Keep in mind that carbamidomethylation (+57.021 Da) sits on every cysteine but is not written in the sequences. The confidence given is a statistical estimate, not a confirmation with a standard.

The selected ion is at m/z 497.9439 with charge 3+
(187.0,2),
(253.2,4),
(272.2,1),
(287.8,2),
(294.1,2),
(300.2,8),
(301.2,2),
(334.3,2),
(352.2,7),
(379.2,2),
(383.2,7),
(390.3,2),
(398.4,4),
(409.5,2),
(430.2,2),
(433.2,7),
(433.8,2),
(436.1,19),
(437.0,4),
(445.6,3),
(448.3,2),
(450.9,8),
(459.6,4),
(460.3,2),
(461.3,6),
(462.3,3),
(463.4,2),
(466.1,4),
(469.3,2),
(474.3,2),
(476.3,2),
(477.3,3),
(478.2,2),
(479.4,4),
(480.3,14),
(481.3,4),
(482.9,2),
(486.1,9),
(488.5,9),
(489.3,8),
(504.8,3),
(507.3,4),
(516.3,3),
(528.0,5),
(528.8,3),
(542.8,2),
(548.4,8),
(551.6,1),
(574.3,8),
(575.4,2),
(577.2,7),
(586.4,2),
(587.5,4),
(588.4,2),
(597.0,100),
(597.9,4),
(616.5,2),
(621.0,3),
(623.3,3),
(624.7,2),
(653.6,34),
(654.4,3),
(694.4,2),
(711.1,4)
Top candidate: ADLPSLHALLAENK
Conf.: 99%
Mods: none; Bond coverage: 7 of 13; Measured neutral mass: 1490.810 Da; Residues the ladder does not order: L6-L9, A11-K14
Labelled peaks: b2 at 187.0; b3 at 300.2; y12+++ at 436.1; b9-H2O++ at 450.9; y4 at 461.3; y9++ at 504.8; y10++ at 548.4; y5 at 574.3; y5 13C at 575.4; y11++ at 597.0; y12++ at 653.6; y13++ at 711.1

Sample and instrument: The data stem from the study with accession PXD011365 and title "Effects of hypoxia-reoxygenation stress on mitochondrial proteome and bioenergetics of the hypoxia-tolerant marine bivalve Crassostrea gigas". Derived from Magallana gigas. Conditions of this sample: material: gill mitochondria; extract: phosphoprotein-enriched mitochondrial proteins. Proteins were subjected to digestion with trypsin. Low-resolution MS/MS; allow 0.5 m/z on fragment masses.